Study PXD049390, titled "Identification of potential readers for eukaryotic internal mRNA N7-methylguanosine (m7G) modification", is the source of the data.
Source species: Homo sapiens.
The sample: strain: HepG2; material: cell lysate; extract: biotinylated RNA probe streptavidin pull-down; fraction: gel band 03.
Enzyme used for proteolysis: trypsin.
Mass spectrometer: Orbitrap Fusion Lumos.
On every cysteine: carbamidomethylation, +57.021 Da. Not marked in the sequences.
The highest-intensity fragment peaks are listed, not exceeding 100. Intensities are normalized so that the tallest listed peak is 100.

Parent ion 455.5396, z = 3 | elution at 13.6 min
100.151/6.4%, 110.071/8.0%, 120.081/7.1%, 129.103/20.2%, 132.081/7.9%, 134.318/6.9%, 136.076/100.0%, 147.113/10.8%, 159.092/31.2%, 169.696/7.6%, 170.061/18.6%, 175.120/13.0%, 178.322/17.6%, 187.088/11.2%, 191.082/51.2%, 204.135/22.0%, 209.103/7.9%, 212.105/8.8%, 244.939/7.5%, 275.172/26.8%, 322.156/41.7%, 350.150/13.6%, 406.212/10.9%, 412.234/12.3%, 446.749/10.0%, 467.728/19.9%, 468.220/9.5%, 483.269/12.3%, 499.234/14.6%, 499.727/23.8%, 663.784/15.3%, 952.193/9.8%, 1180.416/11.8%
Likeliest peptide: YWQQM[+15.9949]EAHAGK (0.98)
Calculated mass: 1363.5979 Da
Protein match: Zinc finger CCCH domain-containing protein 7B (ZC3H7B, Q9UGR2)
Precursor neutral mass: 1363.597 Da
Order taken from the database: Y1-W2, Q3-E6
Assignments:
| m/z | ion |
|---|---|
| 147.113 | y1+ |
| 204.135 | y2+ |
| 275.172 | y3+ |
| 412.234 | y4+ |
| 483.269 | y5+ |
| 350.150 | b2+ |
| 129.103 | y1-H2O+ |
| 499.234 | y9-H2O++ |
| 499.727 | y9-NH3++ |
| 322.156 | a2+ |
| 209.103 | int. AH |
| 110.071 | Imm-H |
| 136.076 | Imm-Y |
| 159.092 | Imm-W |